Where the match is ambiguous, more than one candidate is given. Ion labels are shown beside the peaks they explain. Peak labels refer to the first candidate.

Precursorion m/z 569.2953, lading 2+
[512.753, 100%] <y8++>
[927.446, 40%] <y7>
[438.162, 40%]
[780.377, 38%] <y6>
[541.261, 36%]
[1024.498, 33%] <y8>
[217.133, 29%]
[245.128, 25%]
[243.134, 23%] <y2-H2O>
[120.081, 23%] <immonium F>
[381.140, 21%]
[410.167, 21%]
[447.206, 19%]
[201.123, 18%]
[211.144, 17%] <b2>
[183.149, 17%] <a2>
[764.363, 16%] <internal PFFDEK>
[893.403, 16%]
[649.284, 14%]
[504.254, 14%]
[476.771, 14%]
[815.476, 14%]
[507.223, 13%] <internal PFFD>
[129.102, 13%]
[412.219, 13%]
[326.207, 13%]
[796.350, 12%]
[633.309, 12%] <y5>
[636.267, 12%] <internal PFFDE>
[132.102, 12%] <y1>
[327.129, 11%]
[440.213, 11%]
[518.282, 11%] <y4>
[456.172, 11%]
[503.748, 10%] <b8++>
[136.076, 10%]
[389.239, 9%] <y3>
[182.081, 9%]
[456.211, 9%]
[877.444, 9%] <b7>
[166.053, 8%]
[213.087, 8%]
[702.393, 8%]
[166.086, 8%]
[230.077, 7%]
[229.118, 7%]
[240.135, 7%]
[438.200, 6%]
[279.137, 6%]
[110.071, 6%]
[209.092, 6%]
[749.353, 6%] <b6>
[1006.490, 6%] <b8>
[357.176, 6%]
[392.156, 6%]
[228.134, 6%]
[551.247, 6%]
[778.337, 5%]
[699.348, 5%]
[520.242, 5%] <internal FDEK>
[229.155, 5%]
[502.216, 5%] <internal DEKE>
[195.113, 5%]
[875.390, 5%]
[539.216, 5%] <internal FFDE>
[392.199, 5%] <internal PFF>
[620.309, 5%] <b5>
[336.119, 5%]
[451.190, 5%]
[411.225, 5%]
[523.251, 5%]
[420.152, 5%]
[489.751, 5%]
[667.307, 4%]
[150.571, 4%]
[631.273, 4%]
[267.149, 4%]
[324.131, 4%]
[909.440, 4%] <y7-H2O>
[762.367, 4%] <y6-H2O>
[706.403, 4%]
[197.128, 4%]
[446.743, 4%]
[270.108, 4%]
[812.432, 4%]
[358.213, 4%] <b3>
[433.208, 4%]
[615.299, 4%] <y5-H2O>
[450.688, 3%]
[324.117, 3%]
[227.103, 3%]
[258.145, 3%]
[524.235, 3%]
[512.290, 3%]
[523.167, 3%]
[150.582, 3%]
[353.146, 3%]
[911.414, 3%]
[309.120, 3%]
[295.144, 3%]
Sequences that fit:
  IPFFDEKEL, probability 0.99
Modified residues: none | Chemical formula: C55H80N10O16 | Mass error: +0.6 ppm | Bonds covered: 8 of 8 | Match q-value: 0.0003 | Source protein: Dedicator of cytokinesis protein 9 (DOCK9, Q9BZ29) | Position in protein: 1872-1880 | Organism: Homo sapiens | Neutral mass: 1136.576 Da | Order taken from the database: none

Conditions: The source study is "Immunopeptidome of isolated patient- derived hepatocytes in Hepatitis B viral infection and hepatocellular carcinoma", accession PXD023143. In terms of species, the sample is from Homo sapiens. Experimental condition: extract: HLA-I bound peptides (immunoprecipitation). Protease treatment was omitted before the peptides were measured. Precursors were fragmented using HCD; instrument: Orbitrap Fusion Lumos.